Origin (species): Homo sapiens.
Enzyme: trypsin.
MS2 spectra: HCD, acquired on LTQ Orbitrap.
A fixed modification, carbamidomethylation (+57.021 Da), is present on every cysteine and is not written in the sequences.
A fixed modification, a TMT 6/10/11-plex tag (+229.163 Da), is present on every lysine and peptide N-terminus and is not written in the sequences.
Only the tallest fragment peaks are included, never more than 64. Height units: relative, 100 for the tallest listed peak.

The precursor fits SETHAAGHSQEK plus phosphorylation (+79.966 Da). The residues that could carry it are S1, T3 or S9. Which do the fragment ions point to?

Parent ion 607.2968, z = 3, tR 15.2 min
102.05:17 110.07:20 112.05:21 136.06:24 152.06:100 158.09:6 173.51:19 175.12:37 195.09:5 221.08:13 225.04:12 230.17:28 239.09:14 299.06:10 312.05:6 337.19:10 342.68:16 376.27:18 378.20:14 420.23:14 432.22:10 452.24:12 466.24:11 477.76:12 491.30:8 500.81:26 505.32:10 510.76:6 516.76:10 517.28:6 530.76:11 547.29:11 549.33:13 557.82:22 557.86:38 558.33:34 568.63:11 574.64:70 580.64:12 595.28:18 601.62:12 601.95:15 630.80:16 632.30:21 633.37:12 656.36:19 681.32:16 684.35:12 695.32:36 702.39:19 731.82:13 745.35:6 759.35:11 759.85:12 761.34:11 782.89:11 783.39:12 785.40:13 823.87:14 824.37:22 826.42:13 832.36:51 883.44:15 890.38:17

The modified site is S9, giving SETHAAGHS(ph)QEK. The signal assigned to b4 2+ at 342.68, b5 2+ at 378.20 and b7 at 883.44 is compatible with S9 and not with T3. The modification must be on S9, not on S1, to fit b4 2+ at 342.68, b5 2+ at 378.20 and b7 at 883.44.

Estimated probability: 0.99
Peaks accounted for: 102.05 is Imm-E, 110.07 is Imm-H, 230.17 is whole tag, 342.68 is b4 2+, 376.27 is y1, 378.20 is b5 2+, 420.23 is y5-H3PO4 2+, 505.32 is y2, 510.76 is b8 2+, 547.29 is b3, 574.64 is parent-H3PO4 3+, 601.62 is parent-NH3 3+, 601.95 is parent-NH3 3+ isotope, 633.37 is y3, 656.36 is a4, 684.35 is b4, 702.39 is y4-H3PO4, 826.42 is b6, 883.44 is b7